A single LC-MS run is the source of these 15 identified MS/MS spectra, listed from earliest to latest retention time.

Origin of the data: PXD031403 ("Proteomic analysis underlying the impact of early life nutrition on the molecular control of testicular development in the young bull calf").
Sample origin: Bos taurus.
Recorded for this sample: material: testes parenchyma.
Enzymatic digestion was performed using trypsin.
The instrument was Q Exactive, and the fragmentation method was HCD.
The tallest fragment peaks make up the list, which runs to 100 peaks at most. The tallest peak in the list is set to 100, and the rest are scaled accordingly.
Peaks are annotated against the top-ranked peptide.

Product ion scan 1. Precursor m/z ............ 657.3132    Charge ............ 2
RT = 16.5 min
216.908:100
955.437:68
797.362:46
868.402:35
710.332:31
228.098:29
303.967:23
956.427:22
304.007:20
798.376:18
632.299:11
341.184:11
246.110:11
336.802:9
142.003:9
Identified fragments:
228.098  b3-H2O
246.110  b3
341.184  b4-H2O
710.332  y8
797.362  y9
868.402  y10
955.437  y11
Hits:
1) GSTISASGSSGSSTK (90%)
Formula: C50H88N16O25
Matched intensity: 52%
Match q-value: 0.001
Order taken from the database: G1-T3, G8-K15

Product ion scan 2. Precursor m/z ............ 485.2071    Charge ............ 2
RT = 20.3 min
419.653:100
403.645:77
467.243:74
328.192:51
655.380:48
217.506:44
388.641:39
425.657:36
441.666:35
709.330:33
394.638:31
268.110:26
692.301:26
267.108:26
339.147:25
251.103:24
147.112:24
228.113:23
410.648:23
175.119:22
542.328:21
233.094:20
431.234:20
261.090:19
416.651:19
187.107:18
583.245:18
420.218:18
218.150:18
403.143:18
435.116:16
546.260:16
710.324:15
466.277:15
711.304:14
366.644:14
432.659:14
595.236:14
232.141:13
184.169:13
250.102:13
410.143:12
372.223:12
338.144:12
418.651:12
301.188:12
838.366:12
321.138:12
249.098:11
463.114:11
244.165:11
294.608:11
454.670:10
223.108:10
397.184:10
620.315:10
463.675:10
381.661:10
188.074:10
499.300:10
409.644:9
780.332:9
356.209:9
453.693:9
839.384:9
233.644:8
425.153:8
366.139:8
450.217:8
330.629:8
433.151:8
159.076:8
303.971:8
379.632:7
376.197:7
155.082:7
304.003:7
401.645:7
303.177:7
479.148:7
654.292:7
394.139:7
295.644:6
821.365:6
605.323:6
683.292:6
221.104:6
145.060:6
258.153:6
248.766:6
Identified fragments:
175.119  y1
232.141  y2
233.094  a2
261.090  b2
303.177  y3
431.234  y4
546.260  y5
692.301  y6-NH3
709.330  y6
838.366  y7
Hits:
1) MEYDQAGR (90%)
Formula: C39H60N12O15S
Matched intensity: 12%
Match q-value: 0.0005
Order taken from the database: none

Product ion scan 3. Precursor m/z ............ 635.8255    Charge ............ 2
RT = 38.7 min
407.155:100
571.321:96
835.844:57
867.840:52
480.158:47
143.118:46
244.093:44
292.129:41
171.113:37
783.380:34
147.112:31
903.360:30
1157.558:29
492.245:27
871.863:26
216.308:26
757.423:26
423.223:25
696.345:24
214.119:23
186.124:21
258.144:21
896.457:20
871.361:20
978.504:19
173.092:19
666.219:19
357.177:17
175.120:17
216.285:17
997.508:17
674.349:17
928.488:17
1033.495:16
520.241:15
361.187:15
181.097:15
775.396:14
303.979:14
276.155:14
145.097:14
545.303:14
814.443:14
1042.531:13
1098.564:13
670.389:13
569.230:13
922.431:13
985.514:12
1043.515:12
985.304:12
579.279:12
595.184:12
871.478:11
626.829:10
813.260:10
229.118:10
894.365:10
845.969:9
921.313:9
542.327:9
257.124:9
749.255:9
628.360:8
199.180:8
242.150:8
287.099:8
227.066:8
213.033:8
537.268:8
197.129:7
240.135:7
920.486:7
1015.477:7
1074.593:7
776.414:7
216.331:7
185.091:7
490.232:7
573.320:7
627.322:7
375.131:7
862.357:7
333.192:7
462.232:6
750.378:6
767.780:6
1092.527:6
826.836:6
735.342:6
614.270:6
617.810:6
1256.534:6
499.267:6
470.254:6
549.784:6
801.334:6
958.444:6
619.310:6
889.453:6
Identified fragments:
145.097  a2
147.112  y1
173.092  b2
333.192  y2
357.177  b4-H2O
470.254  y3
549.784  y9²⁺
696.345  y5
783.380  y6
896.457  y7
997.508  y8
1098.564  y9
Hits:
1) TATTLSPEHWK (90%)
Formula: C57H87N15O18
Matched intensity: 12%
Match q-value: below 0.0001
Order taken from the database: T1-A2, P7-E8

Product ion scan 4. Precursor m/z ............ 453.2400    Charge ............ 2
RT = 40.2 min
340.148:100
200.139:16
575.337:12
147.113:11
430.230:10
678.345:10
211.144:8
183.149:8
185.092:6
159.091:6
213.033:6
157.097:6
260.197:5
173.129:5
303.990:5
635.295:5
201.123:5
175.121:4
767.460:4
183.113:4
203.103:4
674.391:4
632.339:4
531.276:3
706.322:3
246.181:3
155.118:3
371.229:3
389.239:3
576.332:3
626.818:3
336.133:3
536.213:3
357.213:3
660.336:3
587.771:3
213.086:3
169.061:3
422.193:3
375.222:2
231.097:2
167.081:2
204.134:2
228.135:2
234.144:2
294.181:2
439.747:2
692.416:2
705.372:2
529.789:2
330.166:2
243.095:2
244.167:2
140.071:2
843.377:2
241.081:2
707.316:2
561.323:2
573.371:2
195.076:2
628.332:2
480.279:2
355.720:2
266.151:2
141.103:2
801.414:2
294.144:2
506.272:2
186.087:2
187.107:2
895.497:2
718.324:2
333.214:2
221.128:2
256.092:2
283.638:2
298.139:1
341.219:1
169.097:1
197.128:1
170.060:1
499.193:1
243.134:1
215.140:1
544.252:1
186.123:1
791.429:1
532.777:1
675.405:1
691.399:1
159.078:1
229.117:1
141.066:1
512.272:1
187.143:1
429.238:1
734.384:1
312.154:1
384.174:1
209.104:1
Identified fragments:
147.113  y1
186.123  y2-H2O
187.107  y2-NH3
200.139  a2
204.134  y2
228.135  b2
430.230  y4
531.276  y5
660.336  y6-H2O
678.345  y6
791.429  y7
Hits:
1) NIFTPEGK (99%)
Formula: C41H64N10O13
Matched intensity: 16%
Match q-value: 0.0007
Order taken from the database: P5-E6

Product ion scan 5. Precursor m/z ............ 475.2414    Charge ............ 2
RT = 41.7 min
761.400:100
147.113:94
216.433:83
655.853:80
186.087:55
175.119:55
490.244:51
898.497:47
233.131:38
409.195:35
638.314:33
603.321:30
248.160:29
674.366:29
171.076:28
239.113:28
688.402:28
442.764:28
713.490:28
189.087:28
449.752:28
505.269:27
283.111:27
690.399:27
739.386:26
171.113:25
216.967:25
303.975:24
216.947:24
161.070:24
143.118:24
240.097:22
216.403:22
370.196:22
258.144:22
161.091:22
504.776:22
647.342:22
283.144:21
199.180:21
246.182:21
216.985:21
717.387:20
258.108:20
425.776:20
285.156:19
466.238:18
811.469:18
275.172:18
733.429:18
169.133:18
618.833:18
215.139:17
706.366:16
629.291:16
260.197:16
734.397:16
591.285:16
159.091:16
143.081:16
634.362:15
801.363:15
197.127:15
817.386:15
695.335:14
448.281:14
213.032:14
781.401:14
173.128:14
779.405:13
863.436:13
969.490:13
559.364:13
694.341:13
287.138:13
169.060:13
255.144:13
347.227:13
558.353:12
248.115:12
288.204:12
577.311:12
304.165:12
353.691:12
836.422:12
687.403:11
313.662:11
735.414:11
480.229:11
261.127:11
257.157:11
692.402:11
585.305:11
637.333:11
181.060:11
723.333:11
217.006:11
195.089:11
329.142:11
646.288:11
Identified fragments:
159.091  immonium W
161.091  a2
171.076  b2-H2O
175.119  y1
189.087  b2
258.108  b3-H2O
287.138  y2-NH3
304.165  y2
329.142  b4-H2O
466.238  precursor-H2O²⁺
490.244  y3
585.305  y4-H2O
603.321  y4
674.366  y5
761.400  y6
Hits:
1) STSALWER (99%)
Formula: C41H64N12O14
Matched intensity: 20%
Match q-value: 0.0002
Order taken from the database: S1-T2

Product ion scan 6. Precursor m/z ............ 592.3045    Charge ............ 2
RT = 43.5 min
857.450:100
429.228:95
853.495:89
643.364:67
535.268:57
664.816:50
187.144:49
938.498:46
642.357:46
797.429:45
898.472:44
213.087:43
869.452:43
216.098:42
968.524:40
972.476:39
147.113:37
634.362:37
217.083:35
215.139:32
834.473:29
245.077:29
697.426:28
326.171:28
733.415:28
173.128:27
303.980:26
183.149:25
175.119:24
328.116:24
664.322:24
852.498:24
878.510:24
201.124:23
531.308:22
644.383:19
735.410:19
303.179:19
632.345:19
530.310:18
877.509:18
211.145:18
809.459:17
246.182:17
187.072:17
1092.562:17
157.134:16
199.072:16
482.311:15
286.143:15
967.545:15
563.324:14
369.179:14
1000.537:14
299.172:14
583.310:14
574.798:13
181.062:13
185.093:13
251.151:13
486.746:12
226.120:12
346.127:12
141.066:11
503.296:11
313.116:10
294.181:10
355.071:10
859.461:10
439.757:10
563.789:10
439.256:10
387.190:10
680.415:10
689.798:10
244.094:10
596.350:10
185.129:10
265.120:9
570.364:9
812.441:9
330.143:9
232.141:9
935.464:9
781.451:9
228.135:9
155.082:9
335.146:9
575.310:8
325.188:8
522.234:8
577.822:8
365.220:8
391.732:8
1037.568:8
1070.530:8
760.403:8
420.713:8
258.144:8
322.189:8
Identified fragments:
147.113  y1
187.072  b2
246.182  y2
258.144  a3
286.143  b3
369.179  b4-H2O
387.190  b4
563.324  y5
570.364  y6-CH4SO
583.310  precursor-H2O²⁺
634.362  y6
797.429  y7
834.473  y8-CH4SO
898.472  y8
Hits:
1) ADVTYAAM[+15.9949]VVK (90%)
Formula: C52H86N12O17S
Matched intensity: 14%
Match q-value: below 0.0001
Order taken from the database: A1-D2, A7-V9

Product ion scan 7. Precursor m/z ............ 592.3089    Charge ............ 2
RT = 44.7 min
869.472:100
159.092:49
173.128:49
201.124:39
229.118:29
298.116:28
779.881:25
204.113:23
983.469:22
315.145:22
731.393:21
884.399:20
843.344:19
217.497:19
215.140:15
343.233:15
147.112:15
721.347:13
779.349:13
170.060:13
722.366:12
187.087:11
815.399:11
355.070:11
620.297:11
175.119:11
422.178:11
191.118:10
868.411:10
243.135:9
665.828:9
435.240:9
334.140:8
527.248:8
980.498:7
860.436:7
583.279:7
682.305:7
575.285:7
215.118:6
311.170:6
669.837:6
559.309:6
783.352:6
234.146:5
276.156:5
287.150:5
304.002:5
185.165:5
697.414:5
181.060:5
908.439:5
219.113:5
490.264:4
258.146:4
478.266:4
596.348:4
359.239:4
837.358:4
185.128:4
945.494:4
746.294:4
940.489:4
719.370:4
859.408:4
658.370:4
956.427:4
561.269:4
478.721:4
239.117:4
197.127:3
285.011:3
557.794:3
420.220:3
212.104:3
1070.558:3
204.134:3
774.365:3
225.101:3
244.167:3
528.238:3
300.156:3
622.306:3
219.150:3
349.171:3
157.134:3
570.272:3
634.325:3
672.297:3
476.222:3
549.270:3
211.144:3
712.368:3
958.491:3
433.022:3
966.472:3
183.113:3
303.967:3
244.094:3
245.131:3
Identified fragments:
147.112  y1
159.092  immonium W
287.150  a2
298.116  b2-NH3
311.170  internal PNV
315.145  b2
343.233  y3
435.240  y8²⁺
490.264  y9-H2O²⁺
527.248  internal PNVSE
559.309  y5
658.370  y6
869.472  y8
980.498  y9-NH3
Hits:
1) WQPNVSEPVK (98%)
Formula: C54H82N14O16
Matched intensity: 29%
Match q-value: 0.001
Order taken from the database: W1-Q2, P3-N4, S6-E7, P8-V9
Probable second peptide in the scan: DSLFTAESGTR/2 at m/z 592.28, with y1 175.119, y4 420.220, y6 620.297, y7 721.347, y8 868.411

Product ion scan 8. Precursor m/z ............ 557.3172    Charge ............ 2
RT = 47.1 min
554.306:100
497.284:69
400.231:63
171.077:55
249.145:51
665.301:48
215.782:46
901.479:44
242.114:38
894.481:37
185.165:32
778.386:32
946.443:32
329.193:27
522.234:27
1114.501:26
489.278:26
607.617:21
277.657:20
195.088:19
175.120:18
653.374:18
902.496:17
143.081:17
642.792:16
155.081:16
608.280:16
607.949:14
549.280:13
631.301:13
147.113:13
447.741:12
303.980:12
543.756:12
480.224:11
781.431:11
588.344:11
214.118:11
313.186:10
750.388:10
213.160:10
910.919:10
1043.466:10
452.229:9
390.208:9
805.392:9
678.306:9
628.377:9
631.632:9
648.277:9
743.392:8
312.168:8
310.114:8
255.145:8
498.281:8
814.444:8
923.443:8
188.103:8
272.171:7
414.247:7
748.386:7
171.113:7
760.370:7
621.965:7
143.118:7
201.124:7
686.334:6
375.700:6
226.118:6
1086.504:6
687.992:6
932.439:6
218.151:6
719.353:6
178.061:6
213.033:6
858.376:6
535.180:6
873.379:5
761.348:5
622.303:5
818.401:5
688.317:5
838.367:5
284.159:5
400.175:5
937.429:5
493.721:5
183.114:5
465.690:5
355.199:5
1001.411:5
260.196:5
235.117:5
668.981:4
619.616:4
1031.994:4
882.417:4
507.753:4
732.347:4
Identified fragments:
175.120  y1
185.165  a2
213.160  b2
255.145  y2-NH3
272.171  y2
414.247  y4
628.377  y6
814.444  y8
901.479  y9
Hits:
1) VLSADTLAAPR (90%)
Formula: C48H84N14O16
Matched intensity: 10%
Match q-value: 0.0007
Order taken from the database: V1-L2, A4-D5, T6-L7

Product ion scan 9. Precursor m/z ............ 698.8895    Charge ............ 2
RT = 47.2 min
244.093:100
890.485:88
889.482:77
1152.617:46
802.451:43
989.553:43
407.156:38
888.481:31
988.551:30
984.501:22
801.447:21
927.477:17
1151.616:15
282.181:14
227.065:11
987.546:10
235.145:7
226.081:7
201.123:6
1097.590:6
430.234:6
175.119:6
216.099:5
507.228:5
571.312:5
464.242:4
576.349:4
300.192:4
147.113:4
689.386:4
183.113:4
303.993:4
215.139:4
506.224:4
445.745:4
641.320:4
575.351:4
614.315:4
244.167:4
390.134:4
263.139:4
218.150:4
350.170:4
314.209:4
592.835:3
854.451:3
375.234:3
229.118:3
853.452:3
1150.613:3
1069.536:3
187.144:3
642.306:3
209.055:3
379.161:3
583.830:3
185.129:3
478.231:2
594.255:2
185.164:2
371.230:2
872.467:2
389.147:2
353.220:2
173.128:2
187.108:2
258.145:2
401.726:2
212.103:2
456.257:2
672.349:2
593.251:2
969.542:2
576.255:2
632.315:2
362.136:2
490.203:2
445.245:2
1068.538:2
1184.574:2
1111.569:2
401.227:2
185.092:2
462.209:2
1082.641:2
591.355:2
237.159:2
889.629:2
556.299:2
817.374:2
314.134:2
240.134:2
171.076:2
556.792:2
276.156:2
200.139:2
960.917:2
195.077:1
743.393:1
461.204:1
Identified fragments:
147.113  y1
173.128  a2
183.113  b2-H2O
201.123  b2
244.167  y2
282.181  b3-H2O
300.192  b3
464.242  y9²⁺
571.312  y5
672.349  y6
743.393  y7
927.477  y9
984.501  y10
1097.590  y11
Hits:
1) VTVLGPSATPETPK (90%)
Formula: C62H105N15O21
Matched intensity: 11%
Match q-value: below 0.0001
Order taken from the database: V1-T2, P6-S7, P10-T12

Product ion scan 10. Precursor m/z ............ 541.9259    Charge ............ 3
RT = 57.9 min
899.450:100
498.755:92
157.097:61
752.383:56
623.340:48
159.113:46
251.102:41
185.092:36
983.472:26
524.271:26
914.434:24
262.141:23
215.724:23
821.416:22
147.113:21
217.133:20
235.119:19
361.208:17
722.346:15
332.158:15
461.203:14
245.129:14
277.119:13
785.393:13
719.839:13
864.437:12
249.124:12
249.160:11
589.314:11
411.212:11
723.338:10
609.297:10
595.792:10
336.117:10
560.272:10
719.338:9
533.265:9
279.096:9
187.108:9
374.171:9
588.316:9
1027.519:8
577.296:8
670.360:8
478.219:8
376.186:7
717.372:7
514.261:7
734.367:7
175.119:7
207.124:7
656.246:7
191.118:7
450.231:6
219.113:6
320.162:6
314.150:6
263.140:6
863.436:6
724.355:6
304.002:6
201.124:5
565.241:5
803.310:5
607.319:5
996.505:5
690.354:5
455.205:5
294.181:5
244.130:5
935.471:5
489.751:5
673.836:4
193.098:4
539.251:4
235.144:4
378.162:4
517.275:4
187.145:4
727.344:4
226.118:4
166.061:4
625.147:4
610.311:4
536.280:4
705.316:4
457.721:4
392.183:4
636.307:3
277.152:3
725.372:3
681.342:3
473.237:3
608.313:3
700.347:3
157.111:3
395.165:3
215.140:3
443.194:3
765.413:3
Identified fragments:
147.113  y1
159.113  a2
187.108  b2
226.118  b3-H2O
244.130  b3
609.297  y9²⁺
719.338  y11²⁺
719.839  y11²⁺ M+1
983.472  y7
Hits:
1) SVGYPHPEWTWHK (90%)
Formula: C78H102N20O19
Matched intensity: 11%
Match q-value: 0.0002
Order taken from the database: S1-V2, P5-H6, P7-H12
Probable second peptide in the scan: SPFEVYVDK/2 at m/z 542.27, with b2 185.092, y2 262.141, b3 332.158, y3 361.208, b4 461.203, y4 524.271, b5 560.272, y5 623.340, b6 723.338, y6 752.383, y7 899.450, y8 996.505

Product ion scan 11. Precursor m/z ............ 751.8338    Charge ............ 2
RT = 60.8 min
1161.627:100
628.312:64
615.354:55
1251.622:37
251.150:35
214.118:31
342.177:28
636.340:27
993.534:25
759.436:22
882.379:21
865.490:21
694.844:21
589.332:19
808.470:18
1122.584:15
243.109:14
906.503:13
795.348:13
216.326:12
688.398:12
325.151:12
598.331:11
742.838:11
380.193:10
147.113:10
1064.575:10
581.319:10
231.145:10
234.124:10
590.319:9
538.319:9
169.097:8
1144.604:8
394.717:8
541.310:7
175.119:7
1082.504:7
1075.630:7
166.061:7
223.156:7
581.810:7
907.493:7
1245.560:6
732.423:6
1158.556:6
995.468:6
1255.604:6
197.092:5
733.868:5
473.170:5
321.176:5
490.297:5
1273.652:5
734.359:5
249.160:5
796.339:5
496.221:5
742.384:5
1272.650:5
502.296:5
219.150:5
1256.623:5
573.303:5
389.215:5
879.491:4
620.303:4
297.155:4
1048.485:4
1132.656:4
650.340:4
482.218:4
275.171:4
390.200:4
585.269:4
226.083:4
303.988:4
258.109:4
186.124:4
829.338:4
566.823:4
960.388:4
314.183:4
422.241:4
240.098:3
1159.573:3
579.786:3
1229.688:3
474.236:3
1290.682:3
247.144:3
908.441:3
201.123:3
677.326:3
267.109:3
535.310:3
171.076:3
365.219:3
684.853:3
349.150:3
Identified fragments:
175.119  y1
240.098  b2-H2O
258.109  b2
482.218  y3
795.348  y6
882.379  y7
995.468  y8
1082.504  y9
1245.560  y10
Hits:
1) QEYSISPTDFC[+57.0215]R (90%)
Formula: C64H95N17O23S
Matched intensity: 7%
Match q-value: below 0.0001
Order taken from the database: Q1-E2, P7-D9, F10-C11

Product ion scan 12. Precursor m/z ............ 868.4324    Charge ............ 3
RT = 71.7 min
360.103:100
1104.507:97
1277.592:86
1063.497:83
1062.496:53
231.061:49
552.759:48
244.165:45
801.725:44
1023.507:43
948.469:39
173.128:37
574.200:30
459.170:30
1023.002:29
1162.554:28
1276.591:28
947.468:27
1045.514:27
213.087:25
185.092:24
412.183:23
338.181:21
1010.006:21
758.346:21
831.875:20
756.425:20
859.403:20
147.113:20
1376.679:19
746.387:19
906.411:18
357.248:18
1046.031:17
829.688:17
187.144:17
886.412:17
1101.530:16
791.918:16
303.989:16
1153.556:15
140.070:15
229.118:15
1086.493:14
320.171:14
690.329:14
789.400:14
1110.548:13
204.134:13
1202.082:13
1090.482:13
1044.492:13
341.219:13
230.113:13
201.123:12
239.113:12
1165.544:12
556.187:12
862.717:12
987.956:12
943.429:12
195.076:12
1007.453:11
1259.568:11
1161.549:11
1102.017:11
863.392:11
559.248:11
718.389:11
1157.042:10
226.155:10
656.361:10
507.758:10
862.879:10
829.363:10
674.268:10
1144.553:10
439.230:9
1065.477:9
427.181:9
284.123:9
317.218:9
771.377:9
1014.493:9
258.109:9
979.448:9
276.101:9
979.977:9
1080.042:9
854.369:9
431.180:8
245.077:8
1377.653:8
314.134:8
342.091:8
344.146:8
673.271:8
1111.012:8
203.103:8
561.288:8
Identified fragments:
147.113  y1
173.128  a2
201.123  b2
756.425  y7
791.918  y14²⁺
801.725  y22³⁺
906.411  b9
1010.006  y18²⁺
1045.514  y19²⁺
1101.530  y20-NH3²⁺
1144.553  y21-H2O²⁺
1153.556  y21²⁺
1202.082  y22²⁺
1259.568  b12-NH3
Hits:
1) LSPSEASFSDVRLEEAEPPNSLTK (90%)
Formula: C112H179N29O42
Matched intensity: 14%
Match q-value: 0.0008
Order taken from the database: L1-S2, S4-E5, S7-S9, V11-E17, P18-T23

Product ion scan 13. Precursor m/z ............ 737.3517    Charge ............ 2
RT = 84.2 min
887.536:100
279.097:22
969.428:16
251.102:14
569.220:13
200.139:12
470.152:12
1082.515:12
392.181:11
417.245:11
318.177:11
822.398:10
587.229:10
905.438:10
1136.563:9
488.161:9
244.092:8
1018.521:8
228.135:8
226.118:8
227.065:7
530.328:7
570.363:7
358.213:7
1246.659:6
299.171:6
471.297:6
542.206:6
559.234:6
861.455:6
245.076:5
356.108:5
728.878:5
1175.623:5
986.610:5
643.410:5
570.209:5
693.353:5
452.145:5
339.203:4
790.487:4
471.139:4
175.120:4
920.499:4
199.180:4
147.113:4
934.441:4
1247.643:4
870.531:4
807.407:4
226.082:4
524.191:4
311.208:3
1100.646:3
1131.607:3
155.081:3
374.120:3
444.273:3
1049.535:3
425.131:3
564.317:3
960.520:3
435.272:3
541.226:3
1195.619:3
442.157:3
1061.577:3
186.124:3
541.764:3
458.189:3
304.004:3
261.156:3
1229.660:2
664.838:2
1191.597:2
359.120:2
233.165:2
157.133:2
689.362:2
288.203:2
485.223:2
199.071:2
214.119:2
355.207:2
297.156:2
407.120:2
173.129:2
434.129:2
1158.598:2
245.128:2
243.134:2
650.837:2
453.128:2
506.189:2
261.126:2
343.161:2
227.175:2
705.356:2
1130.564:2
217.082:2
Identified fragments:
175.120  y1
251.102  a2
279.097  b2
288.203  y2
392.181  b3
435.272  y3
485.223  y7²⁺
541.764  y8²⁺
564.317  y4
693.353  y5
705.356  precursor-CH4SO²⁺
822.398  y6
905.438  y7-CH4SO
969.428  y7
1018.521  y8-CH4SO
1082.515  y8
1131.607  y9-CH4SO
1195.619  y9
Hits:
1) DYLLM[+15.9949]EEEFIR (99%)
Formula: C66H100N14O22S
Matched intensity: 23%
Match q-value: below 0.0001
Order taken from the database: D1-Y2
Probable second peptide in the scan: EDENVPFLLVGNK/2 at m/z 737.38, with y1 147.113, b2 245.076, y2 261.156, y3 318.177, b3 374.120, y4 417.245, b4 488.161, y5 530.328, b5 587.229, y6 643.410, y7 790.487, y8 887.536, y10 1100.646

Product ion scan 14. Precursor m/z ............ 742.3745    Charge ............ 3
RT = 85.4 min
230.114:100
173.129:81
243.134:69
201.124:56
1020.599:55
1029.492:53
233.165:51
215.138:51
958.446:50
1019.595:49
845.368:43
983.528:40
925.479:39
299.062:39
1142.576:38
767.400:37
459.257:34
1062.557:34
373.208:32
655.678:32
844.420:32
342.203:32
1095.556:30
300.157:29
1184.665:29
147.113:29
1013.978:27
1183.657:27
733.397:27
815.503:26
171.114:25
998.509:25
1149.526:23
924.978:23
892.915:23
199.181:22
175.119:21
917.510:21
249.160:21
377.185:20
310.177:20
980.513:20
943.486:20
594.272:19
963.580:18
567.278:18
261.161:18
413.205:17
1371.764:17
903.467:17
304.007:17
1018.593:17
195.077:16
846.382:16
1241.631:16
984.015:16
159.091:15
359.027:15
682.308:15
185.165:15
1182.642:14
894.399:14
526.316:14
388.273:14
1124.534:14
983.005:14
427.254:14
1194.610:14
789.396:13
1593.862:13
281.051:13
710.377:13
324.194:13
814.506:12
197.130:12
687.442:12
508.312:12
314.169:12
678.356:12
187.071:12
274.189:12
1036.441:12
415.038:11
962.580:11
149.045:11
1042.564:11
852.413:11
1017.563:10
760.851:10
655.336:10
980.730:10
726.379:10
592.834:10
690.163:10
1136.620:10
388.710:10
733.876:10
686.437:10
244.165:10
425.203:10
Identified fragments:
147.113  y1
230.114  b2
377.185  b3
710.377  y6
767.400  y7
924.978  y18²⁺
925.479  y18²⁺ M+1
980.513  y10
998.509  y19²⁺
1095.556  y11
1194.610  y12
Hits:
1) TQFPSLDIEVDGGVGPDTIHK (90%)
Formula: C98H153N25O34
Matched intensity: 15%
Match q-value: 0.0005
Order taken from the database: T1-Q2, P4-E9, G12-V14, P16-H20

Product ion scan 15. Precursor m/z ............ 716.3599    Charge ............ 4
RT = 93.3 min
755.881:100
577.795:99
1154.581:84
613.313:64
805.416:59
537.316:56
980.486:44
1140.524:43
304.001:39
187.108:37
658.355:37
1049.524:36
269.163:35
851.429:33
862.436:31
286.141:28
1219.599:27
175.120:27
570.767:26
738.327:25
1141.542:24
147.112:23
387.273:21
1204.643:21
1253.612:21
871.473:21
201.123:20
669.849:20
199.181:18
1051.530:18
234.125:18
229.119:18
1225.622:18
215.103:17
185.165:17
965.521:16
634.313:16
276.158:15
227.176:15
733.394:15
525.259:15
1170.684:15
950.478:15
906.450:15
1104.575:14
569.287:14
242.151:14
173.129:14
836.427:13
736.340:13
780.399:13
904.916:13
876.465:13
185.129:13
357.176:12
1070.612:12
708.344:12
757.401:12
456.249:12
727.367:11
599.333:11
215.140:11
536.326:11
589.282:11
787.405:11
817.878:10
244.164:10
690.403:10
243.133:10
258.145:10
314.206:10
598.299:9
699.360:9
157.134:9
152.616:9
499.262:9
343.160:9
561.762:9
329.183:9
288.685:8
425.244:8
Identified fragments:
147.112  y1
157.134  a2
185.129  b2
201.123  internal DI-CO
229.119  internal DI
258.145  y2-H2O
276.158  y2
286.141  internal GDI
357.176  internal GDIA
561.762  b10-H2O²⁺
569.287  y10-NH3²⁺
570.767  b10²⁺
577.795  y10²⁺
613.313  y11²⁺
658.355  y5
669.849  y12²⁺
727.367  y13²⁺
755.881  y14²⁺
780.399  b7
805.416  y15²⁺
851.429  b8
871.473  y7
980.486  b9
1140.524  b10
1154.581  y10
1225.622  y11
1253.612  b11
Hits:
1) LALVHDMAEC[+57.0215]IVGDIAPADNVPREEK (99%)
Formula: C122H200N34O41S2
Matched intensity: 49%
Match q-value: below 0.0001
Order taken from the database: L1-A2, L3-M7, P17-D19, N20-V21, P22-E24